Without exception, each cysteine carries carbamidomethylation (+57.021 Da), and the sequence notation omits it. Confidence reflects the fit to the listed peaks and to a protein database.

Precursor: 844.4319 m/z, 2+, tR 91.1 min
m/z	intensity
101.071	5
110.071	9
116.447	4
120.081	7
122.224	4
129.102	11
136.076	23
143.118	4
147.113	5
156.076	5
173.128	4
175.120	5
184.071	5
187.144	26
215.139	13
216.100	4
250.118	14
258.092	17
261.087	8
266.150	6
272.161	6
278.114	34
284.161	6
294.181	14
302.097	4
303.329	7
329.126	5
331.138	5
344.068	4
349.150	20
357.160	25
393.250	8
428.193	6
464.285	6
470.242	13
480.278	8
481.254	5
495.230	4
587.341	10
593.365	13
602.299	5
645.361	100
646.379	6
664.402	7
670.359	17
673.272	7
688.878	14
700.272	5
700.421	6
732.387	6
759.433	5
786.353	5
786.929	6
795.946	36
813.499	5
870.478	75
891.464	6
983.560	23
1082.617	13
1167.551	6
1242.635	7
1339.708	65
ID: NYAPCVLPQLQAASR (0.99)
Formula: C73H118N22O22S; Calculated monoisotopic mass: 1686.8512 Da; Share of listed intensity explained: 59%; Bond coverage: 7 of 14; Termini: one end was not made by the enzyme; Order not fixed by the main ion series: N1-Y2, P4-C5, P8-Q9, L10-S14
Marked peaks:
immonium Q: 101.071
immonium Y: 136.076
y1: 175.120
a2: 250.118
int PC: 258.092
b2-NH3: 261.087
b2: 278.114
int APC: 329.126
b3-H2O: 331.138
b3: 349.150
int PCV: 357.160
b4-H2O: 428.193
int PCVL: 470.242
y6: 645.361
y12++: 670.359
y8: 870.478
y9: 983.560
y10: 1082.617
y12: 1339.708

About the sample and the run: The peptides result from digestion with trypsin. The technique used to fragment the peptides was HCD.